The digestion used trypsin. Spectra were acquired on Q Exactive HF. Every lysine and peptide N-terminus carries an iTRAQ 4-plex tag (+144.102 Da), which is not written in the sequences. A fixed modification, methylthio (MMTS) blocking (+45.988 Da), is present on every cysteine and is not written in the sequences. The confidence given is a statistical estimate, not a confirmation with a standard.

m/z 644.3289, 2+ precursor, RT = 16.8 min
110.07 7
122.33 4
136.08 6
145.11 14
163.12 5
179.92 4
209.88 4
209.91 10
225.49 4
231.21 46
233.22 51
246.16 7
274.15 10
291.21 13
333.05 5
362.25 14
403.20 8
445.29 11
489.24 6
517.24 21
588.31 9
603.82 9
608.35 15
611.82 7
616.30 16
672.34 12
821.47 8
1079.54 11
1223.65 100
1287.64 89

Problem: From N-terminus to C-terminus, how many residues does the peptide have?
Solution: It contains 8 residues.

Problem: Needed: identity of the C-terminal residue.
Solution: Lysine, written K.

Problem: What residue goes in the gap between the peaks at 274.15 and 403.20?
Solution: For a gap of 129.05, the match is glutamate (E), with residue mass 129.04.

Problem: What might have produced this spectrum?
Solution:
#1 EENVYM[+15.9949]AK (99%)

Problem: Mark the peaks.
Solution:
precursor+: 1287.64
b3+: 517.24
b4+: 616.30
y4-CH4SO+: 608.35
y2+: 362.25
intact tag: 145.11
y1+: 291.21
y4+: 672.34
y3-CH4SO+: 445.29
b1+: 274.15
y6-CH4SO+: 821.47
b2+: 403.20
a1+: 246.16
a3+: 489.24
immonium Y: 136.08

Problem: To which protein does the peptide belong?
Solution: 14-3-3 domain-containing protein (TRITD_3Bv1G018540, A0A9R1Q7B9, Triticum turgidum), residues 10 to 17; the same sequence is also encoded elsewhere (other genes: 11).